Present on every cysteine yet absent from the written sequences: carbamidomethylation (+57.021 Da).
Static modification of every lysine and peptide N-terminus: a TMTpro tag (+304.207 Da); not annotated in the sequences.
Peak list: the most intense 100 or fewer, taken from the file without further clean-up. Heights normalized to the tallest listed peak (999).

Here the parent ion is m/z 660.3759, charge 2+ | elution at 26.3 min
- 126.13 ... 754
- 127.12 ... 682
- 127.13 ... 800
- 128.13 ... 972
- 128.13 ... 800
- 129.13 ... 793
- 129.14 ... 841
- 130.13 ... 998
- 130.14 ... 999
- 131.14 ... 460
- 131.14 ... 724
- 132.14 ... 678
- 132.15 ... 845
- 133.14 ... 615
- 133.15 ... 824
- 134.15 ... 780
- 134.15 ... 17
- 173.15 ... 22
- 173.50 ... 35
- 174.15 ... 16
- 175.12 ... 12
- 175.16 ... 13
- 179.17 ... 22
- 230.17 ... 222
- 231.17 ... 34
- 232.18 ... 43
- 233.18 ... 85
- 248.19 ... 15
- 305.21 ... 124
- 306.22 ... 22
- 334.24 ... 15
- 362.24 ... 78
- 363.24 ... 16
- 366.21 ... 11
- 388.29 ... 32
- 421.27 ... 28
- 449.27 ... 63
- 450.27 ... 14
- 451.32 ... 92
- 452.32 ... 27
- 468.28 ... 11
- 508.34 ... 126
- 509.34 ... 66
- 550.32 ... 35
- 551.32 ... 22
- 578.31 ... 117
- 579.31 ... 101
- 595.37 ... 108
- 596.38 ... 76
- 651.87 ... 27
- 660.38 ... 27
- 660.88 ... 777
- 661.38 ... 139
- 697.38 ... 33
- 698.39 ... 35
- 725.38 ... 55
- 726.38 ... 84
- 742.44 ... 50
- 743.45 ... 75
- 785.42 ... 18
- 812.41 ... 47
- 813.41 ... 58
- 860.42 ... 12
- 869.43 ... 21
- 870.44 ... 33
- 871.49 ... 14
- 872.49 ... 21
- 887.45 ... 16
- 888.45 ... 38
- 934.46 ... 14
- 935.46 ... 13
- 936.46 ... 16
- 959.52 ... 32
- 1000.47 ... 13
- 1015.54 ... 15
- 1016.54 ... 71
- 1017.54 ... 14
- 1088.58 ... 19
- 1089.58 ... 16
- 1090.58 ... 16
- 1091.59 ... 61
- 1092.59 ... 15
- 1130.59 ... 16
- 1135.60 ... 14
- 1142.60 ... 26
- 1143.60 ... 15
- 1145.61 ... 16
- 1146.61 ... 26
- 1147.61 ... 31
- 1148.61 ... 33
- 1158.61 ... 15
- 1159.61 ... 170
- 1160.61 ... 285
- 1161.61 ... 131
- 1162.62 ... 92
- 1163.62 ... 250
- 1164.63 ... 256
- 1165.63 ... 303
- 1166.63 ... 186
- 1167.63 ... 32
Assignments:
- 126.13: reporter
- 127.12: reporter
- 127.13: reporter
- 128.13: reporter
- 128.13: reporter
- 129.13: reporter
- 129.14: reporter
- 130.13: reporter
- 130.14: reporter
- 131.14: reporter
- 131.14: reporter
- 132.14: reporter
- 132.15: reporter
- 133.14: reporter
- 133.15: reporter
- 134.15: reporter
- 134.15: reporter
- 305.21: intact tag
- 306.22: intact tag isotope
- 334.24: a1
- 362.24: b1
- 363.24: b1 isotope
- 421.27: a2
- 449.27: b2
- 450.27: b2 isotope
- 451.32: y1
- 452.32: y1 isotope
- 508.34: y2
- 509.34: y2 isotope
- 550.32: a3
- 551.32: a3 isotope
- 578.31: b3
- 595.37: y3
- 596.38: y3 isotope
- 660.38: precursor++
- 697.38: a4
- 725.38: b4
- 742.44: y4
- 812.41: b5
- 869.43: b6
- 871.49: y5
Rank 1: GSEFSGK, 0.99
Elemental formula: C46[13C]14H96N10[15N]4O18 | Precursor error: -0.4 ppm | Intensity explained: 77% | Bond coverage: 6 of 6 | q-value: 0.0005 | From protein: Receptor-type tyrosine-protein phosphatase zeta (Ptprz1, Q62656) | Residues: 486-492 | Taxon: Rattus norvegicus | Precursor neutral mass: 1318.737 Da | Residues the ladder does not order: none

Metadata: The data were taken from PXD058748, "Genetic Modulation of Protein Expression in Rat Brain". Sample species: Rattus norvegicus. Sample conditions: material: whole brain. The peptides come from proteins digested with trypsin. MS/MS on Orbitrap Fusion, fragmentation by HCD.